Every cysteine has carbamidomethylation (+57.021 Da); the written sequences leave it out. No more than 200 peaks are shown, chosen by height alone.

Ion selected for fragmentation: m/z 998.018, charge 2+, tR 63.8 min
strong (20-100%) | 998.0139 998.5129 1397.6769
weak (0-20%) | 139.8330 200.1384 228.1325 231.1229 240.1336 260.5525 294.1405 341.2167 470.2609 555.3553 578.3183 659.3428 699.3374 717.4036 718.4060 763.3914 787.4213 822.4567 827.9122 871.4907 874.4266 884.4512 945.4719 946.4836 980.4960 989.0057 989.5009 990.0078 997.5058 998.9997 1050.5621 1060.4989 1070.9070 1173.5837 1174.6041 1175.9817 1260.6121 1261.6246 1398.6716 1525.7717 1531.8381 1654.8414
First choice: NILEKHSLDASQGTATGPR
ID confidence: 99%
Monoisotopic mass: 1994.0181 Da
Explained intensity: 89%
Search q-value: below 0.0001
Observed mass: 1994.021 Da
Order not fixed by the main ion series: N1-I2, G13-R19
Peaks accounted for: 998.0139: precursor++, 998.5129: precursor++ iso1, 1397.6769: y14, 1260.6121: y13, 989.5009: precursor-H2O++ iso1, 989.0057: precursor-H2O++, 717.4036: b6-H2O, 228.1325: b2, 945.4719: y10, 1261.6246: y13 iso1, 1060.4989: y11, 990.0078: precursor-H2O++ iso2, 341.2167: b3, 763.3914: y15++, 884.4512: y17++, 1398.6716: y14 iso1, 1173.5837: y12, 470.2609: b4, 200.1384: a2, 874.4266: y9, 1525.7717: y15, 946.4836: y10 iso1, 827.9122: y16++, 699.3374: y14++, 659.3428: y7, 1654.8414: y16, 1050.5621: b9, 822.4567: b7, 718.4060: b6-H2O iso1, 787.4213: y8

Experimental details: Species listed for the study: Homo sapiens and Mus musculus. Digestion of the proteins employed trypsin. The data come from Q Exactive.